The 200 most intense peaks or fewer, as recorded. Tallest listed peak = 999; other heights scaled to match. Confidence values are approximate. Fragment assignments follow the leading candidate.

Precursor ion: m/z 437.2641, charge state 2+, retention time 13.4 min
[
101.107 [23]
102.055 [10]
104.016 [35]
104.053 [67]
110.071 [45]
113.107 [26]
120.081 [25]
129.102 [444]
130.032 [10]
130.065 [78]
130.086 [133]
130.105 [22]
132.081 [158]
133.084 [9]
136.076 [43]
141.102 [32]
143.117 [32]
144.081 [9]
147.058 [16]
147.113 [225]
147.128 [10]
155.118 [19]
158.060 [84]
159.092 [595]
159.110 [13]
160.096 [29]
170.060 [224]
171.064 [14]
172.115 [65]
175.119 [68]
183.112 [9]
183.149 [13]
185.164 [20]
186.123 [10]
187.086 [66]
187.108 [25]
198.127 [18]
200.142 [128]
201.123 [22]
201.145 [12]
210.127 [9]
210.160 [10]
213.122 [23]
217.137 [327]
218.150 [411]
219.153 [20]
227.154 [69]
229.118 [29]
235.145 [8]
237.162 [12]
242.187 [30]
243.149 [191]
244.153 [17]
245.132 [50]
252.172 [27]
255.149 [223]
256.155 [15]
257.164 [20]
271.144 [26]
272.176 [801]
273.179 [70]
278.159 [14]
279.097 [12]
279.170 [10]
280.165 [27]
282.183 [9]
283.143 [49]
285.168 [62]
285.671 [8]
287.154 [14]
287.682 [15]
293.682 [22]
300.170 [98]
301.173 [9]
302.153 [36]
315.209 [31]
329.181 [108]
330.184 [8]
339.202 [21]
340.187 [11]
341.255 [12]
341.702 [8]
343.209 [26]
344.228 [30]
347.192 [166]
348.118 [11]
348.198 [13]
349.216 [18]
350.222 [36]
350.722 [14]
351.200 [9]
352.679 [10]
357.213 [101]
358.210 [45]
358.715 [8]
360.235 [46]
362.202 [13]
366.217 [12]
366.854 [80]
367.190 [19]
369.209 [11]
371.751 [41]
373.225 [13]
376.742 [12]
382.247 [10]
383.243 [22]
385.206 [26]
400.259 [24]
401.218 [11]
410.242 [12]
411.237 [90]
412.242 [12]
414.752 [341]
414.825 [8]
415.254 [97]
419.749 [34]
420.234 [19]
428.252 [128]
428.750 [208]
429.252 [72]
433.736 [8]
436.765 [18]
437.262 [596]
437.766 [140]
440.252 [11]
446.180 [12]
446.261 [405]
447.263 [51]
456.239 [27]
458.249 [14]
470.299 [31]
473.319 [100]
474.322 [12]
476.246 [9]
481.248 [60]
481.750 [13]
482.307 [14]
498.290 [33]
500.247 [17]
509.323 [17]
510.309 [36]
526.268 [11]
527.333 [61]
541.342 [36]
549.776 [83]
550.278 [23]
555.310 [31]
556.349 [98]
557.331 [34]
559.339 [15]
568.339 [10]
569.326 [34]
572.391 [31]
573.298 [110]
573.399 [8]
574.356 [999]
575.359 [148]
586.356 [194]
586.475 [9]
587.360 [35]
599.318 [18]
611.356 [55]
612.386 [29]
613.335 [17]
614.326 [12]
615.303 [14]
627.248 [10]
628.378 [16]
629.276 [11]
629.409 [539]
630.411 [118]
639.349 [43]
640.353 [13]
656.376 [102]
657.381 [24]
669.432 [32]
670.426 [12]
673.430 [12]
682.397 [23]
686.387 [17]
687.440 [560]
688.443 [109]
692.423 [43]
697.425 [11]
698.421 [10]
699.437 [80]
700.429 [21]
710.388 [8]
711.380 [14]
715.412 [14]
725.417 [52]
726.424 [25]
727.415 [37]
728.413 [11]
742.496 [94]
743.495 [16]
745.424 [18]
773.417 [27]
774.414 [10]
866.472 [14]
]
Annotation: 147.11 = y(1) +K; 218.15 = y(2) +A; 347.19 = y(3) +E; 446.26 = y(4) +V; 574.36 = y(5) +K; 287.68 = y(5)++; 687.44 = y(6) +I; 300.17 = b(2) +WI; 527.33 = b(4) +KV; 656.38 = b(5) +E; 727.42 = b(6) +A; 129.10 = y(1)-H2O; 130.09 = y(1)-NH3; 201.12 = y(2)-NH3; 329.18 = y(3)-H2O; 428.25 = y(4)-H2O; 556.35 = y(5)-H2O; 557.33 = y(5)-NH3; 279.17 = y(5)-NH3++; 669.43 = y(6)-H2O; 411.24 = b(3)-NH3; 509.32 = b(4)-H2O; 510.31 = b(4)-NH3; 639.35 = b(5)-NH3; 710.39 = b(6)-NH3; 272.18 = a(2); 628.38 = a(5); 428.75 = precursor-NH3++; 437.26 = precursor++; 229.12 = int(VE); 242.19 = int(IK); 339.20 = int(KVE-H2O); 341.26 = int(IKV); 357.21 = int(KVE); 470.30 = int(IKVE); 101.11 = imm K; 102.06 = imm E; 159.09 = imm W; 160.10 = imm W M+1; 219.15 = y(2) M+1; 273.18 = a(2) M+1; 301.17 = b(2) M+1; 330.18 = y(3)-H2O M+1; 348.20 = y(3) M+1; 412.24 = b(3)-NH3 M+1; 429.25 = precursor-NH3++ M+1; 437.77 = precursor++ M+1; 447.26 = y(4) M+1; 575.36 = y(5) M+1; 640.35 = b(5)-NH3 M+1; 657.38 = b(5) M+1; 688.44 = y(6) M+1; 728.41 = b(6) M+1
First choice: WIKVEAK
Certainty: high, 99%
PTMs: none | Formula: C42H68N10O10 | Monoisotopic mass: 872.5120 Da | Mass error: +1.9 ppm | Matched intensity: 55% | From protein: Tetratricopeptide TPR_2 repeat protein (Amuc_0025, B2UL83) | Position in protein: 754-760 | Taxon: Akkermansia muciniphila | Measured neutral mass: 872.514 Da
Another precursor seems to contribute: MIGVIGKR (2+, m/z 437.27): 175.12 = y(1); 245.13 = b(2); 302.15 = b(3); 360.24 = y(3); 473.32 = y(4); 572.39 = y(5); 629.41 = y(6); 742.50 = y(7)

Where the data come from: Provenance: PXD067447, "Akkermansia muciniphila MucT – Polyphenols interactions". Species sampled: Akkermansia muciniphila ATCC BAA-835. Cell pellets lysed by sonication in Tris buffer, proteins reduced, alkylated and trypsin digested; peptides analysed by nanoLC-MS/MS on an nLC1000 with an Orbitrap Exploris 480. Recorded for this sample: strain: MucT (ATCC BAA-835); material: cells; medium: basal medium; treatment: vehicle control; time: 21 h. Cleavage enzyme: trypsin. Data were collected with HCD fragmentation on Orbitrap Exploris 480.